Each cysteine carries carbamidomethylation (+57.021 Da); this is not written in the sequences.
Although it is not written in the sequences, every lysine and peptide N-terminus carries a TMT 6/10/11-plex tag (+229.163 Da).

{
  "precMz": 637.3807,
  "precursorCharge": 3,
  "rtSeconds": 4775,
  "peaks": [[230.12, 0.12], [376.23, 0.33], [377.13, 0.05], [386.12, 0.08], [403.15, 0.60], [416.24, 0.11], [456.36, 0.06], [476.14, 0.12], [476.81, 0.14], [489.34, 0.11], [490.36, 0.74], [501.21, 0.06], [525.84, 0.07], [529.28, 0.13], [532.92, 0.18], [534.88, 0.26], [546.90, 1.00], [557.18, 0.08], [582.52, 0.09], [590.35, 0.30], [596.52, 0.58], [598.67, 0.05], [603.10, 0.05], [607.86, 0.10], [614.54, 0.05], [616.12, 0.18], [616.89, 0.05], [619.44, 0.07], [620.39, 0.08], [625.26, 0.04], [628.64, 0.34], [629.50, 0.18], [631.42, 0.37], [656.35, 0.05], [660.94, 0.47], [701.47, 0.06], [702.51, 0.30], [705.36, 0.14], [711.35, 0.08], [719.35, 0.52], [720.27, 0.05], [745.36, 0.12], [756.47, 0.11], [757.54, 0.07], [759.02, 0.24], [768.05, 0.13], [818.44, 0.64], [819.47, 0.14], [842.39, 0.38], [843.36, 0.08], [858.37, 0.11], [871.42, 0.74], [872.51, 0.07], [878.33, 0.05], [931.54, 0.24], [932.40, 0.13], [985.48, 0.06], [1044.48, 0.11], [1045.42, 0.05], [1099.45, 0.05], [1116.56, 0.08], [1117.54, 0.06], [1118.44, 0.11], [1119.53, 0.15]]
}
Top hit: VNVYHHLVETLK
Chance of being right: 99%
Chemical formula: C83[13C]8H146N20[15N]2O22
Monoisotopic mass: 1909.1191 Da
Mass error: +0.6 ppm
Share of listed intensity explained: 60%
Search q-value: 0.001
Species: Homo sapiens
Precursor neutral mass: 1909.120 Da
Annotated peaks: 376.23 is y1 | 377.13 is y1 13C | 489.34 is y2 | 490.36 is b6²⁺ | 525.84 is y7-H2O²⁺ | 534.88 is y7²⁺ | 546.90 is b7²⁺ | 590.35 is y3 | 596.52 is b8²⁺ | 631.42 is precursor-H2O³⁺ | 660.94 is b9²⁺ | 701.47 is y4-H2O | 702.51 is b10-H2O²⁺ | 705.36 is b4 | 711.35 is b10²⁺ | 719.35 is y4 | 720.27 is y4 13C | 759.02 is b11-H2O²⁺ | 768.05 is b11²⁺ | 818.44 is y5 | 819.47 is y5 13C | 842.39 is b5 | 843.36 is b5 13C | 931.54 is y6 | 932.40 is y6 13C

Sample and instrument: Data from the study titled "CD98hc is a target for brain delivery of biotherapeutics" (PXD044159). Taxonomy: Homo sapiens. Protein digestion was performed with trypsin. Instrument and fragmentation method: Orbitrap Fusion, CID. Fragment masses are of low resolution, good to about 0.5 m/z.